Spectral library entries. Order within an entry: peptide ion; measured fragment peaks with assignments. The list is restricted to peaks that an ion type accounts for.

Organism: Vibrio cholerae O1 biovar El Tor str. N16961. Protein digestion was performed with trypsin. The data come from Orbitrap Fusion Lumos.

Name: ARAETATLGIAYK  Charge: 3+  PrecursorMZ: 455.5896
129.102 40 y1-H2O
130.087 18 y1-NH3
136.076 100 imm. Y
147.113 34 y1
242.151 18 int. GIA
310.176 26 y2
381.215 24 y3
428.223 13 b4
494.297 10 y4
511.259 17 b5-H2O
519.289 73 b11-H2O(2+)
529.273 31 b5
551.319 76 y5
572.315 20 a6
600.310 35 b6
664.406 17 y6
673.363 10 a7
683.347 33 b7-H2O
701.359 32 b7
Match confidence: 99%

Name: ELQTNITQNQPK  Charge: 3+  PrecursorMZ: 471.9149
101.071 40 imm. Q
129.103 94 y1-H2O
130.087 20 y1-NH3
147.113 49 y1
215.139 59 a2
225.123 31 b2-H2O
244.165 52 y2
353.183 39 b3-H2O
355.197 16 y3-NH3
454.229 52 b4-H2O
465.910 24 p-H2O(3+)
486.271 45 y4
568.272 19 b5-H2O
586.302 53 y10(2+)
597.301 41 y5-NH3
614.325 58 y5
698.354 17 y6-NH3
715.367 100 y6
Match confidence: 99%

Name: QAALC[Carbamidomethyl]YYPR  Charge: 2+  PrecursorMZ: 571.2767
101.070 23 a1
136.076 93 imm. Y
175.119 86 y1
182.093 25 b2-H2O
200.102 25 b2
271.139 20 b3
272.171 39 y2
562.272 100 p-H2O(2+)
598.299 56 y4
758.325 98 y5
871.410 46 y6
942.449 77 y7
Match confidence: 99%

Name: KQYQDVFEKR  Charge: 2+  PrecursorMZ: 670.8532
101.070 6 imm. Q
101.107 4 a1
136.075 4 imm. Y
175.119 33 y1
239.151 15 b2-H2O
240.134 23 b2-NH3
257.161 10 b2
292.129 5 int. QY
303.214 33 y2
420.228 4 b3
542.774 3 y8(2+)
579.331 13 y4
597.798 10 y9-H2O(2+)
598.296 19 y9-NH3(2+)
606.810 9 y9(2+)
661.847 7 p-H2O(2+)
662.344 21 p-NH3(2+)
663.309 5 b5
678.397 24 y5
762.372 4 b6
793.422 23 y6
904.462 6 y7-NH3
921.479 28 y7
1038.494 9 b8
1066.534 4 y8-H2O
1067.513 4 y8-NH3
1084.543 100 y8
1166.596 5 b9
1194.586 4 y9-H2O
1195.574 13 y9-NH3
1212.606 34 y9
Match confidence: 99%

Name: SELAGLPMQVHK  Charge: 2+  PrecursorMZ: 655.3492
101.071 11 imm. Q
102.055 9 imm. E
110.071 29 imm. H
129.103 36 y1-H2O
130.086 12 y1-NH3
143.118 10 int. GL-CO
147.113 21 y1
157.134 7 int. LA-CO
171.112 11 int. GL
185.128 9 int. LA
189.087 19 a2
215.138 17 int. EL-CO
217.082 62 b2
242.150 15 int. LAG
243.133 7 int. EL
266.161 8 y2-H2O
284.172 16 y2
330.166 29 b3
357.162 9 int. PMQ
383.240 8 y3
440.215 13 b5-H2O
456.224 8 int. PMQV
739.393 100 y6
852.471 9 y7
909.499 43 y8
980.530 35 y9
1093.627 9 y10
Match confidence: 99%